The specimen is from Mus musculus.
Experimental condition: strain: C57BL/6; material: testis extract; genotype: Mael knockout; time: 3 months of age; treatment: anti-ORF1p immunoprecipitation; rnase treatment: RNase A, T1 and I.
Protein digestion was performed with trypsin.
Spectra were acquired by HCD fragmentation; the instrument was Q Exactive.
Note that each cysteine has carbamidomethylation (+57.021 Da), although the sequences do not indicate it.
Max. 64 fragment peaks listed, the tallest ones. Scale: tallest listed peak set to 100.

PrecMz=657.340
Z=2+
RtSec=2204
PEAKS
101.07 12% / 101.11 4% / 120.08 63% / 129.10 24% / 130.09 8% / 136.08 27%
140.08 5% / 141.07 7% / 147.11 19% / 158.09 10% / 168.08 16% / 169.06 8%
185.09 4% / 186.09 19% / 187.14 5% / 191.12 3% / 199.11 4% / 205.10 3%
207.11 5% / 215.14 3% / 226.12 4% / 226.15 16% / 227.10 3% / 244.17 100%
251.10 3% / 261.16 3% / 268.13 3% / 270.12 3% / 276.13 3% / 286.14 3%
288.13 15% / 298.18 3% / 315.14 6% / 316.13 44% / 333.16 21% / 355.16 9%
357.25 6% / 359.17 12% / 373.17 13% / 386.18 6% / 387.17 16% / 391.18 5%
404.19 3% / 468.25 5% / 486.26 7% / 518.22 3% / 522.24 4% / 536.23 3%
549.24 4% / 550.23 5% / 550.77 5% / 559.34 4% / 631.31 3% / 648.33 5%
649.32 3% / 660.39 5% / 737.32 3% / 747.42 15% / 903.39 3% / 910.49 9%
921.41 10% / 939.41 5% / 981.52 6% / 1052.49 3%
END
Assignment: QGFAYSTTTIPK [99%]
Modified residues: none; Theoretical neutral mass: 1312.6663 Da; Cleavages seen: 9 of 11; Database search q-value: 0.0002; Order not fixed by the main ion series: Q1-G2
Ion assignments:
244.17,y2
120.08,immonium F
316.13,b3-17
136.08,immonium Y
129.10,y1-18
333.16,b3
186.09,b2
147.11,y1
168.08,b2-18
226.15,y2-18
387.17,b4-17
747.42,y7
101.07,a1
158.09,a2
910.49,y8
130.09,y1-17
169.06,b2-17
315.14,b3-18
981.52,y9
357.25,y3
386.18,b4-18
939.41,b9-18
391.18,internal-STTT
550.23,b5-17
648.33,prec-18^2
660.39,y6
187.14,internal-TI-28
549.24,b5-18
101.11,immonium K
559.34,y5
251.10,internal-YS
1052.49,b10-18
205.10,internal-GF
404.19,b4
276.13,internal-GFA
737.32,b7-18
215.14,internal-TI